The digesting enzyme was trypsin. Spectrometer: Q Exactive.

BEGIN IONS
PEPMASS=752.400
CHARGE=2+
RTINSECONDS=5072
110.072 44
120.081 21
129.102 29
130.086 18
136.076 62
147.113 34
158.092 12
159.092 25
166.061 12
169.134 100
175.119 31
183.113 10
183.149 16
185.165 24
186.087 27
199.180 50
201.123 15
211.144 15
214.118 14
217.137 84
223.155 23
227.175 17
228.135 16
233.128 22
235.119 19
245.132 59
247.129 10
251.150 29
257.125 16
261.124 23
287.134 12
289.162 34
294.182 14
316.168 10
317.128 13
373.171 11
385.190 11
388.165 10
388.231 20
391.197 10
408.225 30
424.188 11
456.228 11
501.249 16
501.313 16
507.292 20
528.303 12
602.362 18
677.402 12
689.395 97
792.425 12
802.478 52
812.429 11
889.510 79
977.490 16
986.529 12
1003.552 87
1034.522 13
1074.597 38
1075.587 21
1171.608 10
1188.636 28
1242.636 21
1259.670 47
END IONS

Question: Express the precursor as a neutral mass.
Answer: With 1.00728 as the proton mass, (m/z − 1.00728) × 2 = 1502.785 Da.

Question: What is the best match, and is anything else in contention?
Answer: LMANANSLSTLVNR, firm, 99%

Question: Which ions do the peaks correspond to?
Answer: {"y1-NH3": 158.092, "y1": 175.119, "SL-H2O internal": 183.113, "AN internal": 186.087, "SL internal": 201.123, "VN internal": 214.118, "a2": 217.137, "b2": 245.132, "ANA internal": 257.125, "y2": 289.162, "b3": 316.168, "MAN internal": 317.128, "MANA internal": 388.165, "y3": 388.231, "b5": 501.249, "y4": 501.313, "y5": 602.362, "y6": 689.395, "y7": 802.478, "y8": 889.510, "y9-NH3": 986.529, "y9": 1003.552, "y10": 1074.597, "y11-NH3": 1171.608, "y11": 1188.636, "y12-NH3": 1242.636, "y12": 1259.670}

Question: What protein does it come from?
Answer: 4-aminobutyrate aminotransferase, mitochondrial (abat, A0A8C4DWR6), residues 117 to 130.

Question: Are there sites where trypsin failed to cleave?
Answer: No.

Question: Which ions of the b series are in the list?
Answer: b2, b3 and b5.